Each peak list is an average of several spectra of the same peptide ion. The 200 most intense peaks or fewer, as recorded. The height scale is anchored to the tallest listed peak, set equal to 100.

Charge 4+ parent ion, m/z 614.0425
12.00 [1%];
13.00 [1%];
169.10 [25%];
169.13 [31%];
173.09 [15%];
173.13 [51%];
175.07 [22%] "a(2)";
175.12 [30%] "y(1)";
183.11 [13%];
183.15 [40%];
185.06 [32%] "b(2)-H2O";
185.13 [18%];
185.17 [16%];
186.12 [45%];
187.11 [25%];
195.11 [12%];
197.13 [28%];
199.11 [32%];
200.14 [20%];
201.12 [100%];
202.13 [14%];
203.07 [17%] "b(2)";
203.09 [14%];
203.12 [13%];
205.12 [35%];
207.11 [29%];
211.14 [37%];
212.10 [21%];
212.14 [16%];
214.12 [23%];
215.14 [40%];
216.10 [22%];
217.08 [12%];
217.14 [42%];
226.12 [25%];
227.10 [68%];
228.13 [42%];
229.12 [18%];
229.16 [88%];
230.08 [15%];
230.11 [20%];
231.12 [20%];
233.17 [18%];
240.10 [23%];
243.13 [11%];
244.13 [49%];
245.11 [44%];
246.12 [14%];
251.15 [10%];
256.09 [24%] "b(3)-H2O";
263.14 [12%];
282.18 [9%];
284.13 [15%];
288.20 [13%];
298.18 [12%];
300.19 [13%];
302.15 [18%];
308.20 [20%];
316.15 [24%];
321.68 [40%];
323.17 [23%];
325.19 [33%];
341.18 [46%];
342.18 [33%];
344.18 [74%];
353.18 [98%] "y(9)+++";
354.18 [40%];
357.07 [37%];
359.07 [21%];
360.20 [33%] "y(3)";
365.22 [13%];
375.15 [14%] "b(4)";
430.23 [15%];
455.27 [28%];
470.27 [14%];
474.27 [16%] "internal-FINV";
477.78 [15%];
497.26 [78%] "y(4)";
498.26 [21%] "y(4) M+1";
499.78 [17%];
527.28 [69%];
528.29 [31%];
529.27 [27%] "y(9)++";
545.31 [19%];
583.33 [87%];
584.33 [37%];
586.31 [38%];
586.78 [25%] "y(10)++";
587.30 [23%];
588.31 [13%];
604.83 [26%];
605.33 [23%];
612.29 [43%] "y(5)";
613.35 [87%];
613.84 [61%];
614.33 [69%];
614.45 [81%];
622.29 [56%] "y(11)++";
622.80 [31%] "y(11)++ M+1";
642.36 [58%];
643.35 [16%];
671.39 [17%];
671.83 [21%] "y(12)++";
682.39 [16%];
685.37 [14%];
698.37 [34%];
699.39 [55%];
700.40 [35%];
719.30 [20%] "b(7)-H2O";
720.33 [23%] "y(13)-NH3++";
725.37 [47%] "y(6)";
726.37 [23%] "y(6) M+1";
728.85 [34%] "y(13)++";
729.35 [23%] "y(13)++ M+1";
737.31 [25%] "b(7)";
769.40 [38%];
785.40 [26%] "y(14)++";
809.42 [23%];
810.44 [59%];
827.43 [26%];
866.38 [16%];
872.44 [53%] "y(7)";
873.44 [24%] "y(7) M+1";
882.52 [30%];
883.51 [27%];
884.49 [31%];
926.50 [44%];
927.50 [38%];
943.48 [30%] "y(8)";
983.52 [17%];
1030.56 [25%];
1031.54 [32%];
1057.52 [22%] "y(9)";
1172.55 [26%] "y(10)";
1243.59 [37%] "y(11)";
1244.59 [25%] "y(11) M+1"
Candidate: DSATSQFFINVADNAFLDHGQR (prob. 99%)
PTMs: none | Molecular formula: C107H157N31O36 | Protein match: Peptidyl-prolyl cis-trans isomerase A (ppiA, P0AFL3) | Location: 121-142 | Protein's organism: Escherichia coli | Stretches of unproven order: D1-S2, A3-T4, S5-F7, G20-Q21

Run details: The biological material was derived from Escherichia coli. These are HCD spectra.